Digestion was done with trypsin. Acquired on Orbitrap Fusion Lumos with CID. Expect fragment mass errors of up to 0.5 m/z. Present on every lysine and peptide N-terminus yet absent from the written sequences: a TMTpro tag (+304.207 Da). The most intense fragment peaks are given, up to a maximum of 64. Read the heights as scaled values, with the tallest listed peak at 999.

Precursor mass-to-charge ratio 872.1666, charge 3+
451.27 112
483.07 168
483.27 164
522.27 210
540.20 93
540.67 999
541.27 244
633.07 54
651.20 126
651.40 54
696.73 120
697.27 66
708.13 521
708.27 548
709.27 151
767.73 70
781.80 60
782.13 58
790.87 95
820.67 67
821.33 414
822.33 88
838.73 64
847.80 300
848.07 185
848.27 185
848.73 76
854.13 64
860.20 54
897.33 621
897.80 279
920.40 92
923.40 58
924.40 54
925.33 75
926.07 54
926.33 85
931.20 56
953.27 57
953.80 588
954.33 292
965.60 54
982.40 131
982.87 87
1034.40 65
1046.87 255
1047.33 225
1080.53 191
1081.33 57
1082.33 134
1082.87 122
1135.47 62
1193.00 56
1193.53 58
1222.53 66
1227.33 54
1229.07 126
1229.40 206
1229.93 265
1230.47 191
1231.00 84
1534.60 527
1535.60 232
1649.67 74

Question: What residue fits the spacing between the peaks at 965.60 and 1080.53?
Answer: Taking the difference yields 114.93, in agreement with aspartate (D), residue mass 115.03.

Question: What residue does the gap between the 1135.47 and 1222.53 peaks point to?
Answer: The distance between the peaks is 87.06, which fits the residue mass of serine (S), 87.03.

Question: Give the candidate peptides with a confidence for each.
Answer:
* LKDDPSQSTNVLGEAK [firm, 99%]

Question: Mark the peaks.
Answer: [(451.27, "y1"), (483.07, "b3(2+)"), (522.27, "y2"), (540.67, "b4(2+)"), (651.20, "y3"), (696.73, "b7(2+)"), (708.27, "y4"), (709.27, "y4+i"), (767.73, "y12(2+)"), (781.80, "b9-H2O(2+)"), (790.87, "b9(2+)"), (821.33, "y5"), (822.33, "y5+i"), (838.73, "b10-H2O(2+)"), (847.80, "b10(2+)"), (897.33, "b11(2+)"), (920.40, "y6"), (953.80, "b12(2+)"), (965.60, "b3"), (982.40, "b13(2+)"), (1034.40, "y7"), (1046.87, "b14(2+)"), (1080.53, "b4"), (1081.33, "b4+i"), (1082.33, "b15(2+)"), (1135.47, "y8"), (1222.53, "y9"), (1534.60, "y12"), (1535.60, "y12+i"), (1649.67, "y13")]

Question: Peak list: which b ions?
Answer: b3, b4, b7, b9, b10, b11, b12, b13, b14 and b15.

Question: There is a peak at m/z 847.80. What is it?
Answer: Identity of m/z 847.80: b10(2+) - the first 10 residues (LKDDPSQSTN), charge 2+.